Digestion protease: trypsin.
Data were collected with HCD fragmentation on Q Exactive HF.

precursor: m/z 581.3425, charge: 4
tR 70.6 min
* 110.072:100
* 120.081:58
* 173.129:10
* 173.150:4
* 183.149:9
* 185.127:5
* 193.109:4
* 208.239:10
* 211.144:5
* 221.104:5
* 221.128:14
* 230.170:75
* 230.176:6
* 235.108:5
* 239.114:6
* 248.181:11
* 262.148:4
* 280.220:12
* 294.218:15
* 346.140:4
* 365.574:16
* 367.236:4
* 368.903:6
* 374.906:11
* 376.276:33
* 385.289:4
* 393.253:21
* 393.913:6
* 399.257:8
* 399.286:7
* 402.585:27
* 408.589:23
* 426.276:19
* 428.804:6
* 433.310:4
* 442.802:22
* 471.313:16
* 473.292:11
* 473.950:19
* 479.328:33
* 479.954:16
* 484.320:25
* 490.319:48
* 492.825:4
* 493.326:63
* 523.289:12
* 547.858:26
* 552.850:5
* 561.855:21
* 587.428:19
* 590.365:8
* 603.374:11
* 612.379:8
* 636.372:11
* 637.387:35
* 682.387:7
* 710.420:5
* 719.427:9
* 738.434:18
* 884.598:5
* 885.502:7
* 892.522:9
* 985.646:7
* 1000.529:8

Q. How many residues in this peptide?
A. 14 residues long.

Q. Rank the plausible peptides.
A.
1. [TMT6plex]-K[TMT6plex]PISTHTVDFTFNK[TMT6plex] | confident, 99%

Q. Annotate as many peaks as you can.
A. 110.072 (imm. H); 230.170 (intact tag); 493.326 (b5^2); 120.081 (imm. F); 490.319 (y2); 637.387 (y3); 376.276 (y1); 484.320 (b5-18^2); 408.589 (b7^3); 442.802 (b4^2); 561.855 (b6^2); 587.428 (b1); 738.434 (y4); 479.954 (b9^3); 294.218 (b1^2); 473.292 (y2-17); 374.906 (b6^3); 603.374 (b7-18^2); 719.427 (b9^2); 183.149 (internal PI-28); 612.379 (b7^2); 1000.529 (y6); 885.502 (y5); 985.646 (b5); 399.286 (b3^2); 239.114 (internal TH); 710.420 (b9-18^2); 221.104 (internal TH-18); 552.850 (b6-18^2); 211.144 (internal PI); 884.598 (b4)